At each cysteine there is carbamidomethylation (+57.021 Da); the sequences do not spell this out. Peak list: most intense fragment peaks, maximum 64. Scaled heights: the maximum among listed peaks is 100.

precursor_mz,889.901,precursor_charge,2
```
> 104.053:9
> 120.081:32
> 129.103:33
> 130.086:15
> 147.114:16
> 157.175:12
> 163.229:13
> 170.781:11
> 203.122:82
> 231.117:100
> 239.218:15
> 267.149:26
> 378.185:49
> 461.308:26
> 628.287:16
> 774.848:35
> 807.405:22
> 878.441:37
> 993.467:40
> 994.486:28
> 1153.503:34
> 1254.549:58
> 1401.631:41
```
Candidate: MVFFTCN(deam)ACGESVKK - near certain
Formula: C76H119N19O24S3
Calculated mass: 1777.7837 Da
Explained intensity: 84%
Backbone bonds with an ion: 9 of 14
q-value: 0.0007
From protein: Cell growth-regulating nucleolar protein (LYAR, Q9NX58)
Location: 1-15
Taxon: Homo sapiens
Precursor neutral mass: 1777.787 Da
Peak identities: 147.114 (y1) | 461.308 (y4) | 807.405 (y7) | 878.441 (y8) | 993.467 (y9) | 1153.503 (y10) | 1254.549 (y11) | 1401.631 (y12) | 774.848 (y13++) | 231.117 (b2) | 378.185 (b3) | 129.103 (y1-H2O) | 130.086 (y1-NH3) | 203.122 (a2) | 104.053 (immonium M) | 120.081 (immonium F)

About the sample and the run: Sampled organism(s): Homo sapiens. Sample details: strain: HepG2; material: cell lysate; extract: biotinylated RNA probe streptavidin pull-down; fraction: gel band 05. The digesting enzyme was trypsin. Spectra from Orbitrap Fusion Lumos.